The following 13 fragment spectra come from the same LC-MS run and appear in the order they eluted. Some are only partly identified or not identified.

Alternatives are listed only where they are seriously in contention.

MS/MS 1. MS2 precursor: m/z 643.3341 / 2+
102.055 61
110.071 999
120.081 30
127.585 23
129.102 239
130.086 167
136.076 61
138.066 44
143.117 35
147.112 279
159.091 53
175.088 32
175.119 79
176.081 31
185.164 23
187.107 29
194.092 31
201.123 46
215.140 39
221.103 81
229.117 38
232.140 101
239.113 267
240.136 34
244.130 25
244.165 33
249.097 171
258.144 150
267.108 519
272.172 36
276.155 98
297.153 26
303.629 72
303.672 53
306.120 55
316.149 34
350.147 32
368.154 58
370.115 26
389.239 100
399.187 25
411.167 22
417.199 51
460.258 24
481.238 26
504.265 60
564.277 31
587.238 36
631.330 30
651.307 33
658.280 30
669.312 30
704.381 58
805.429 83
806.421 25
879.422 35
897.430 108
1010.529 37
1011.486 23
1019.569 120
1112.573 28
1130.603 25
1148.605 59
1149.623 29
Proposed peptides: {"HETLTSLN[+0.9840]LEK": "99%"}
Modifications: deamidation on N8; Theoretical neutral mass: 1284.6561 Da; Bond coverage: 10 of 10; Protein: Protein FAM162A (FAM162A, Q96A26); Location: 129-139; Stretches of unproven order: none
Identified fragments: 102.055: immonium E; 110.071: immonium H; 129.102: y1-18; 130.086: y1-17; 147.112: y1; 201.123: internal SL; 215.140: internal TL; 229.117: internal LN[+0.9840]; 239.113: a2; 249.097: b2-18; 258.144: y2-18; 267.108: b2; 276.155: y2; 316.149: internal SLN[+0.9840]; 350.147: b3-18; 368.154: b3; 389.239: y3; 417.199: internal TSLN[+0.9840]; 481.238: b4; 504.265: y4; 564.277: b5-18; 651.307: b6-18; 669.312: b6; 704.381: y6; 805.429: y7; 879.422: b8-18; 897.430: b8; 1019.569: y9; 1130.603: y10-18; 1148.605: y10

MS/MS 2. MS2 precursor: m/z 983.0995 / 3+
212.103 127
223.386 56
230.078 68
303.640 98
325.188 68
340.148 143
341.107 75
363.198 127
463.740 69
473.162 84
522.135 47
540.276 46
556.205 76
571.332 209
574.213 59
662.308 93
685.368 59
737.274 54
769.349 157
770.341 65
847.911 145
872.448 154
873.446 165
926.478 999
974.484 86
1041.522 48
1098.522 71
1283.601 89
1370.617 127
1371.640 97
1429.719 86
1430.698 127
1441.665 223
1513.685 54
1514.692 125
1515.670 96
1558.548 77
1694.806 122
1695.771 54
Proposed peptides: {"NDQDTWDYTNPNLSGQGDPGSNPNK[+57.0215]R": "35%"}
Identified fragments: 212.103: internal NP; 230.078: b2; 325.188: internal PNL; 341.107: b3-17; 463.740: y8^2+; 473.162: b4; 556.205: b5-18; 571.332: y4; 574.213: b5; 685.368: y5; 847.911: y16^2+; 926.478: y8; 1041.522: y9; 1098.522: y10; 1283.601: y12; 1370.617: y13; 1694.806: y16

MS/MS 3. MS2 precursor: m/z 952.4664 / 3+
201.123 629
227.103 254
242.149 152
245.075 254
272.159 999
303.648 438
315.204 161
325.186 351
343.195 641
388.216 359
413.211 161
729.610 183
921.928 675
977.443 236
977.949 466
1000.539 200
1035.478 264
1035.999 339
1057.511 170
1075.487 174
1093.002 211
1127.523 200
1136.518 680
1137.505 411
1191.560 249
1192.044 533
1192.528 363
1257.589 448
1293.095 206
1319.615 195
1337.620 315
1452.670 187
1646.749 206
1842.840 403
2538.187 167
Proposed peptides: {"SLAALQSDVQPVGHDYVEEVRNDEGK": "90%"}
Modifications: none; Theoretical neutral mass: 2854.3733 Da; Bond coverage: 11 of 25; Protein: Zinc finger RNA-binding protein (ZFR, Q96KR1); Location: 553-578; Stretches of unproven order: S1-L2, L5-Q6, V9-Q10, P11-V12, G13-H14, Y16-V17, E18-K26
Identified fragments: 201.123: b2; 242.149: internal LQ; 245.075: internal DE; 272.159: b3; 325.186: b4-18; 343.195: b4; 921.928: y16^2+; 977.443: y17-17^2+; 977.949: y17-17^2+ 13C; 1035.478: y18^2+; 1075.487: y9; 1093.002: y19^2+; 1127.523: y20-18^2+; 1136.518: y20^2+; 1191.560: y21-18^2+; 1192.044: y21-17^2+; 1319.615: y11-18; 1337.620: y11; 1452.670: y12; 1646.749: y14; 1842.840: y16

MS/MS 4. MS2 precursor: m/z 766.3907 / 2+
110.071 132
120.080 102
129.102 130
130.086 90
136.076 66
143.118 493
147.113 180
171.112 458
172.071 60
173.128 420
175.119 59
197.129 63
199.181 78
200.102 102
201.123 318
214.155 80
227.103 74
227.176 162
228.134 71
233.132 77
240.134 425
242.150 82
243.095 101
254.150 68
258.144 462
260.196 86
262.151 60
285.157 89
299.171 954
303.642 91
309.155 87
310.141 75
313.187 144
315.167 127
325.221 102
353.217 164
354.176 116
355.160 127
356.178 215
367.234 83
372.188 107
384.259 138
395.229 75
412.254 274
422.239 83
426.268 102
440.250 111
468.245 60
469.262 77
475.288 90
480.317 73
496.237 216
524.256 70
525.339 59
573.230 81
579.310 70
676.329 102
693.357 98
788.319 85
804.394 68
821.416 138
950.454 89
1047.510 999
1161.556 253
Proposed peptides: {"GISLNPEQW[+31.9898]SQLK": "90%"}
Modifications: dioxidation on W9; Theoretical neutral mass: 1530.7678 Da; Bond coverage: 10 of 12; Protein: Activated RNA polymerase II transcriptional coactivator p15 (SUB1, P53999); Location: 102-114; Stretches of unproven order: G1-I2, S10-Q11
Identified fragments: 129.102: y1-18; 130.086: y1-17; 143.118: a2; 147.113: y1; 171.112: b2; 173.128: internal IS-28; 201.123: internal IS; 214.155: internal QL-28; 227.103: internal PE; 228.134: internal LN; 240.134: b3-18; 242.150: internal QL; 258.144: b3; 260.196: y2; 315.167: internal SLN; 353.217: b4-18; 355.160: internal PEQ; 468.245: b5-17; 475.288: y4; 524.256: y8^2+; 573.230: internal PEQW[+31.9898]; 676.329: y5-17; 693.357: y5; 788.319: internal PEQW[+31.9898]SQ; 804.394: y6-17; 821.416: y6; 950.454: y7; 1047.510: y8; 1161.556: y9

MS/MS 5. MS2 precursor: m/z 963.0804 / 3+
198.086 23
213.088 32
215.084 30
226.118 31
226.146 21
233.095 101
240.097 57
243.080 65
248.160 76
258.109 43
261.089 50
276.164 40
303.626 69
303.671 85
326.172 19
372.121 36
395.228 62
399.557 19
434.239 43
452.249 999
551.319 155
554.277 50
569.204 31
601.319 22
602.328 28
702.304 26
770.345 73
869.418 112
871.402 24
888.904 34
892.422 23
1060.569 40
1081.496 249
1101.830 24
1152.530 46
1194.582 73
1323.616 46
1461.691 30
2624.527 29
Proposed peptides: {"EMEQSM[+15.9949]NMLNSNHELPDVSEFMTR with an M+2 precursor": "40%", "EMEQSMNM[+15.9949]LNSNHELPDVSEFMTR with an M+2 precursor": "40%"}
Identified fragments (best match): 233.095: a2; 243.080: b2-18; 261.089: b2; 276.164: y2; 326.172: internal LPD; 372.121: b3-18; 554.277: y4; 770.345: y6; 869.418: y7; 1081.496: y9; 1194.582: y10; 1323.616: y11

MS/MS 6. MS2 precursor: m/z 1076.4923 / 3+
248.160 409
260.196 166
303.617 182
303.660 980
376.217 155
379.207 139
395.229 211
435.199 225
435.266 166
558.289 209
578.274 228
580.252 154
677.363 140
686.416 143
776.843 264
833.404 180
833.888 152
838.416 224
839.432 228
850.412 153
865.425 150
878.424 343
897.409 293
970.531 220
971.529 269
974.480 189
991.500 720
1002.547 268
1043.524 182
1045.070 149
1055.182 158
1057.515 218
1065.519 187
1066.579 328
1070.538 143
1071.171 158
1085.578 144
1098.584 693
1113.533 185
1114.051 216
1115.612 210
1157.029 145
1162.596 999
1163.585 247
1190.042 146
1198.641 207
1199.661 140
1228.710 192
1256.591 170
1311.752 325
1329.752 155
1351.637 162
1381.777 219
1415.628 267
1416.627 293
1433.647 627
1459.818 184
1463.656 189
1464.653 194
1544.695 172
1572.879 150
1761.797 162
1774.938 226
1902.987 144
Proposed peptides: {"RYDSEFQTM[+15.9949]LQHLQPTAENAYEYFTK with an M+1 precursor": "85%"}
Modifications: oxidation on M9; Theoretical neutral mass: 3225.4713 Da; Bond coverage: 9 of 25; Protein: Bcl-2 homologous antagonist/killer (BAK1, Q16611); Location: 88-113; Stretches of unproven order: R1-D3, S4-Q11, P15-A20, Y21-E22, T25-K26
Identified fragments: 248.160: y2; 379.207: internal LQH; 395.229: y3; 435.199: b3; 558.289: y4; 776.843: b12^2+; 833.404: b13^2+; 850.412: y6; 897.409: b14^2+; 1415.628: b11; 1416.627: b23^2+; 1433.647: y12; 1544.695: y13-17

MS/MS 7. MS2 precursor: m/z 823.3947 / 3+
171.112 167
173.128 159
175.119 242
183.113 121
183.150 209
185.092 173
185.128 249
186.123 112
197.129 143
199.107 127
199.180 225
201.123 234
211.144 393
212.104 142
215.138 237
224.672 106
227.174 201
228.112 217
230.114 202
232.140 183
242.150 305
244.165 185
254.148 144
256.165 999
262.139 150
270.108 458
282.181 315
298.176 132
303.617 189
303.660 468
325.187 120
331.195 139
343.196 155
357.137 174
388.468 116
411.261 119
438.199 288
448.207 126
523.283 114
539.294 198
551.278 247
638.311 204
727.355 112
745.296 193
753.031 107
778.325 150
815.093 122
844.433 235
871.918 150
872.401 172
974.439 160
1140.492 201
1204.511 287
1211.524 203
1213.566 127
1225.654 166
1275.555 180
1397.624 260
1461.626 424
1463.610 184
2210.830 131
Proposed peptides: {"AALLSPGDPAIWAGLM[+15.9949]AAC[+57.0215]HADDK with an M+1 precursor": "90%"}
Modifications: oxidation on M16 and carbamidomethylation on C19; Theoretical neutral mass: 2466.1672 Da; Bond coverage: 8 of 23; Protein: Superkiller complex protein 3 (SKIC3, Q6PGP7); Location: 1262-1285; Stretches of unproven order: A1-L3, L4-D8, P9-I11, G14-A18, C19-H20, A21-D22, D23-K24
Identified fragments: 256.165: b3; 262.139: y2; 448.207: y4; 745.296: y6; 871.918: y16^2+; 1204.511: y11; 1275.555: y12; 1397.624: y13-64; 1461.626: y13

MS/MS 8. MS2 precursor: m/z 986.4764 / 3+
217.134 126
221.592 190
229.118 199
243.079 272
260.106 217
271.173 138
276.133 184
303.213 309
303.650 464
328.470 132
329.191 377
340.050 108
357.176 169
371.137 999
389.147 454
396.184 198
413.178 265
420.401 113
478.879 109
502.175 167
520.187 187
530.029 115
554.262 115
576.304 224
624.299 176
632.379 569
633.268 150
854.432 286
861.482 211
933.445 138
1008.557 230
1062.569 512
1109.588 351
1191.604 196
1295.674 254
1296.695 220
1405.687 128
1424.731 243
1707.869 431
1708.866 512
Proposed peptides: {"EMQMIDLQTGTPWESVTFTALGTDRK with an M+2 precursor": "85%"}
Modifications: none; Theoretical neutral mass: 2954.4154 Da; Bond coverage: 11 of 25; Protein: Mitochondrial chaperone BCS1 (BCS1L, Q9Y276); Location: 120-145; Stretches of unproven order: E1-Q3, D6-T11, P12-W13, S15-V16, T19-L21, G22-D24, R25-K26
Identified fragments: 229.118: internal ID; 243.079: b2-18; 260.106: internal MQ; 303.213: y2; 357.176: internal DLQ; 371.137: b3-18; 389.147: b3; 413.178: internal PWE; 502.175: b4-18; 520.187: b4; 576.304: y5; 633.268: b5; 854.432: y15^2+; 861.482: y8; 1008.557: y9; 1109.588: y10; 1295.674: y12; 1424.731: y13; 1707.869: y15; 1708.866: y15 13C

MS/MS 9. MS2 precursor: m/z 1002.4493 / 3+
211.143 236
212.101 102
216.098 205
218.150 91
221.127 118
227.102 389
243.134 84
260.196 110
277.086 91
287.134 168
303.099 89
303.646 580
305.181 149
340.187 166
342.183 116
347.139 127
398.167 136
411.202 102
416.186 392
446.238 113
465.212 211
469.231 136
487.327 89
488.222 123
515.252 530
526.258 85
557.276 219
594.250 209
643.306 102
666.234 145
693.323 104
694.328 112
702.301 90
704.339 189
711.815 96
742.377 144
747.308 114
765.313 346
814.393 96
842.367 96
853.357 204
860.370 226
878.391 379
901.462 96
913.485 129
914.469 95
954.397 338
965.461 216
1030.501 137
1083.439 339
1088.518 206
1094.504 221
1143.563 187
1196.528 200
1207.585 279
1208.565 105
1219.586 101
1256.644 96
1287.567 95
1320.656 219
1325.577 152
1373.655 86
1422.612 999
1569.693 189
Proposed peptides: {"SGSSM[+15.9949]EAVLPIMSQFPEIETC[+57.0215]VEC[+57.0215]SAK with an M+2 precursor": "85%", "SGSSM[+15.9949]EAVLPIMSQ[+0.9840]FPEIETC[+57.0215]VEC[+57.0215]SAK with an M+1 precursor": "10%"}
Modifications: oxidation on M5, carbamidomethylation on C21 and carbamidomethylation on C24; Theoretical neutral mass: 3002.3381 Da; Bond coverage: 17 of 26; Protein: Mitochondrial Rho GTPase 2 (RHOT2, Q8IXI1); Location: 124-150; Stretches of unproven order: S1-A7, P10-I11, S13-Q14, A26-K27
Identified fragments (best match): 218.150: y2; 305.181: y3; 340.187: internal PEI; 342.183: internal PIM; 347.139: internal MSQ; 465.212: y4; 469.231: internal PEIE; 557.276: internal PIMSQ; 594.250: y5; 666.234: b7; 693.323: y6; 694.328: y6 13C; 704.339: internal PIMSQF; 711.815: y12^2+; 747.308: b8-18; 765.313: b8; 814.393: b9-64; 853.357: y7; 860.370: b9-18; 878.391: b9; 954.397: y8; 1083.439: y9; 1088.518: b11; 1196.528: y10; 1219.586: b12; 1325.577: y11; 1422.612: y12; 1569.693: y13

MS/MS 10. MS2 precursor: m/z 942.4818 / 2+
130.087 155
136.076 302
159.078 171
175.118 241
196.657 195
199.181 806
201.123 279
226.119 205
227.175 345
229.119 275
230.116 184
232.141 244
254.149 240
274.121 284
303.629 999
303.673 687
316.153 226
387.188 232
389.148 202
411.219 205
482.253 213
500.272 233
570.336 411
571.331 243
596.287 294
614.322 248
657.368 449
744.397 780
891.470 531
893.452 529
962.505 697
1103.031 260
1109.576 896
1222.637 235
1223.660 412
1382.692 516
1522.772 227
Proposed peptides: {"ASLDLC[+57.0215]LFAFSSPQLGR with an M+2 precursor": "99%"}
Modifications: carbamidomethylation on C6; Theoretical neutral mass: 1880.9455 Da; Bond coverage: 11 of 16; Protein: Mitochondrial cardiolipin hydrolase (PLD6, Q8N2A8); Location: 92-108; Stretches of unproven order: A1-S2, L3-D4, C6-L7, P13-L15
Identified fragments: 159.078: b2; 175.118: y1; 201.123: internal SL; 226.119: internal PQ; 229.119: internal LD; 232.141: y2; 254.149: b3-18; 274.121: internal LC[+57.0215]; 387.188: b4; 389.148: internal DLC[+57.0215]; 500.272: b5; 570.336: y5; 657.368: y6; 744.397: y7; 891.470: y8; 962.505: y9; 1109.576: y10; 1382.692: y12

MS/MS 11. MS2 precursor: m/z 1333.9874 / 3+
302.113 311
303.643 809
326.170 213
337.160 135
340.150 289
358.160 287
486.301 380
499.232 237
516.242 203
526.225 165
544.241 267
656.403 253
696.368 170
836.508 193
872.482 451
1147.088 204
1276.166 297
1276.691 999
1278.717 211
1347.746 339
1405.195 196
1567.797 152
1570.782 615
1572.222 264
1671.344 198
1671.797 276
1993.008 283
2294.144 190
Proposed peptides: {"ELDWLSNPSFC[+57.0215]VGSITSLSQQTEAAPAHVSEGLPLTR with an M+2 precursor": "55%", "ELDWLSN[+0.9840]PSFC[+57.0215]VGSITSLSQQTEAAPAHVSEGLPLTR with an M+1 precursor": "30%"}
Protein: Nuclear exosome regulator NRDE2 (NRDE2, Q9H7Z3); Location: 22-58
Identified fragments (best match): 302.113: internal DW; 340.150: b3-18; 358.160: b3; 486.301: y4; 516.242: a4; 526.225: b4-18; 544.241: b4; 656.403: y6; 872.482: y8; 1147.088: y22^2+; 1276.691: y12; 1347.746: y13; 1405.195: y27^2+; 1570.782: y30^2+; 1671.344: y32^2+; 1671.797: b31^2+

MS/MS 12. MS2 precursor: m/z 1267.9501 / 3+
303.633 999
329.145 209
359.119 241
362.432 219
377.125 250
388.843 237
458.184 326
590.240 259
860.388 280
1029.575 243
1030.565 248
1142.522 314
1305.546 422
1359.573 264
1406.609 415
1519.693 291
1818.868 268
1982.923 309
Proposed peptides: {"NEDEDSPNKLYTLVTYVPVTTFKN[+0.9840]LQTVNVDEN with an M+1 precursor": "35%", "NEDEDSPNKLYTLVTYVPVTTFKNLQTVNVDEN with an M+2 precursor": "15%", "NEDEDSPNKLYTLVTYVPVTTFKNLQ[+0.9840]TVNVDEN with an M+1 precursor": "10%"}
Identified fragments (best match): 329.145: internal NVD; 359.119: b3; 377.125: y3; 458.184: y4-18; 590.240: y5; 1305.546: b11; 1406.609: b12; 1519.693: b13

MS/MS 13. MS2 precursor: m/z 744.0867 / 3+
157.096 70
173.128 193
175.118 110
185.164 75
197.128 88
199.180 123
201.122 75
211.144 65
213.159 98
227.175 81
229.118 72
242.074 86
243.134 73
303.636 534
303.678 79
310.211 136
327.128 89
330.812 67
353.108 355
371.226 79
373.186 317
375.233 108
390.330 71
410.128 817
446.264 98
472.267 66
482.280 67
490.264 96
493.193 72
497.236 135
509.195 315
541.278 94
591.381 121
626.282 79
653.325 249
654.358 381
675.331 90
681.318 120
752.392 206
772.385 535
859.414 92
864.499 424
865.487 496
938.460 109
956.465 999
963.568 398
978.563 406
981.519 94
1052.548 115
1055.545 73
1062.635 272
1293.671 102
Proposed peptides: {"PFQPALPLVVLVPSPGGDAVEK": "99%"}
Modifications: none; Theoretical neutral mass: 2229.2409 Da; Bond coverage: 12 of 21; Protein: Germinal-center associated nuclear protein (MCM3AP, O60318); Location: 1491-1512; Stretches of unproven order: P1-Q3, P4-A5, P7-L8, G16-D18, A19-K22
Identified fragments: 310.211: internal PLV; 327.128: internal PGGD; 373.186: b3; 446.264: y4; 497.236: internal PGGDAV; 541.278: b5; 654.358: b6; 675.331: y7; 772.385: y8; 859.414: y9; 864.499: b8; 938.460: y10-18; 956.465: y10; 963.568: b9; 1055.545: y11; 1062.635: b10

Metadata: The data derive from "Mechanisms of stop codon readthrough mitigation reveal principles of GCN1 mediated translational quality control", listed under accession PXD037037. Species in the dataset: Caenorhabditis elegans and Homo sapiens. The proteins had been digested by trypsin. Instrument: Q Exactive HF (fragmentation by HCD).